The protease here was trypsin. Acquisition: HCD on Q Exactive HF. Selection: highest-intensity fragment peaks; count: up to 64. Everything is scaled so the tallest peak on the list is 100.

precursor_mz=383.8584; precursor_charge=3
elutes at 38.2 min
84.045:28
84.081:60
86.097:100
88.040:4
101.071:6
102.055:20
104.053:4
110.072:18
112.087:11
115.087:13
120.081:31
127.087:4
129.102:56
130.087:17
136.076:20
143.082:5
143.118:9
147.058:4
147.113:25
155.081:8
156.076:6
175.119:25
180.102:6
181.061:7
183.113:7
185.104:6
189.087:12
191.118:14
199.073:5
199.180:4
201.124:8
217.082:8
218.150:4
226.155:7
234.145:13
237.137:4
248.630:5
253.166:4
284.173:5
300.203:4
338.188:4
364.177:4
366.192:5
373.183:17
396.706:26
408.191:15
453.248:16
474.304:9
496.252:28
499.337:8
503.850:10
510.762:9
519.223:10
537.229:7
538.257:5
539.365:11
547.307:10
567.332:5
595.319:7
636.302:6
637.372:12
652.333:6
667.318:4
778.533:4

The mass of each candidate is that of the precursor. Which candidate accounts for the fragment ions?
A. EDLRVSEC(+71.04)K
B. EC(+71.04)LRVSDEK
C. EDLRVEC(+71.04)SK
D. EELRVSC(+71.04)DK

C fits best. Matched b and y fragment ions: 6 for A, 2 for B, 8 for C and 2 for D.

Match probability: 90%
Assigned peaks:
86.097,L/I immonium
84.081,K-NH3 immonium
129.102,y1-H2O+
496.252,b4-H2O+
84.045,E-H2O immonium
396.706,y6++
147.113,y1+
102.055,a1+
130.087,y1-NH3+
453.248,y7++
408.191,y3+
234.145,y2+
112.087,R-NH3 immonium
519.223,y4-H2O+
510.762,y8++
217.082,a2+
537.229,y4+
595.319,b5-H2O+
636.302,y5+
248.630,b4-H2O++
88.040,D immonium